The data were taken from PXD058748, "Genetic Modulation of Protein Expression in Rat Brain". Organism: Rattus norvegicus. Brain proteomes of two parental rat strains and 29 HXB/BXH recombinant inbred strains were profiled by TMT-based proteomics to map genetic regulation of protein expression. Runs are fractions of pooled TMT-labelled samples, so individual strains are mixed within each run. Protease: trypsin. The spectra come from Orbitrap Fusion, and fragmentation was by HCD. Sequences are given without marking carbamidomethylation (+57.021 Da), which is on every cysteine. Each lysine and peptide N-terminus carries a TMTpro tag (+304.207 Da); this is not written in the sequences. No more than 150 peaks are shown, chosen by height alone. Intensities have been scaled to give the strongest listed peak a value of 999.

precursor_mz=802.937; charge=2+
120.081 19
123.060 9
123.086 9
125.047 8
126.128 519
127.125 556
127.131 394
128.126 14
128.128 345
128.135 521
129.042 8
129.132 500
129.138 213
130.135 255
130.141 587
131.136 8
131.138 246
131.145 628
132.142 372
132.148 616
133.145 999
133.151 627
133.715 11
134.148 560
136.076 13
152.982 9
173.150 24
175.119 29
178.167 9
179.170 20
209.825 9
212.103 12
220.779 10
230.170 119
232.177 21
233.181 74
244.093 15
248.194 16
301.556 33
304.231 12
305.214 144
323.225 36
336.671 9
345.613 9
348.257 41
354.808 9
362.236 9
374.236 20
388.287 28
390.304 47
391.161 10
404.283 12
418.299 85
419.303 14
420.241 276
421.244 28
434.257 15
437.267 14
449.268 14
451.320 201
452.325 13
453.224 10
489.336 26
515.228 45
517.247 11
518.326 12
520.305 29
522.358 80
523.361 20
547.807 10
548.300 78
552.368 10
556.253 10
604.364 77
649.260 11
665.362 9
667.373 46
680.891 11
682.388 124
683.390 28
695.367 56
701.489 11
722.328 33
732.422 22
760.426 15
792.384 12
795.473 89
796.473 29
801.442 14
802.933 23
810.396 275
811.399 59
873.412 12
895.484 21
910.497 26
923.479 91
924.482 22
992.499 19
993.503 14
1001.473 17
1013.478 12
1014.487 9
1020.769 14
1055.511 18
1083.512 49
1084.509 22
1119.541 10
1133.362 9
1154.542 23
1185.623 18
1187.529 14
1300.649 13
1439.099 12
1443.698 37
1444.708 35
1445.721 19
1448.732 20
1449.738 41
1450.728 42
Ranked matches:
1. DQFDICAK [0.99]
Mods: only the fixed ones; Calculated monoisotopic mass: 1603.8525 Da; Bonds covered: 7 of 7; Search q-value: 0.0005; Protein: Solute carrier family 12 member 4 (Slc12a4, Q63632); Position in protein: 318-325; Protein's organism: Rattus norvegicus; Neutral mass: 1603.859 Da; Residues the ladder does not order: none
Peak assignments:
451.32	y1
522.36	y2
682.39	y3
795.47	y4
910.50	y5
1185.62	y7
420.24	b1
548.30	b2
695.37	b3
810.40	b4
923.48	b5
1083.51	b6
1154.54	b7
665.36	y3-NH3
792.38	b4-H2O
520.31	a2
667.37	a3
895.48	a5
1055.51	a6
802.93	precursor^2
391.16	int(QFD)
120.08	imm F
305.21	cleaved tag
126.13	tag reporter
127.13	tag reporter
127.13	tag reporter
128.13	tag reporter
128.13	tag reporter
128.14	tag reporter
129.13	tag reporter
129.14	tag reporter
130.14	tag reporter
130.14	tag reporter
131.14	tag reporter
131.14	tag reporter
131.15	tag reporter
132.14	tag reporter
132.15	tag reporter
133.15	tag reporter
133.15	tag reporter
134.15	tag reporter
421.24	b1 iso1
452.33	y1 iso1
523.36	y2 iso1
683.39	y3 iso1
796.47	y4 iso1
811.40	b4 iso1
924.48	b5 iso1
1084.51	b6 iso1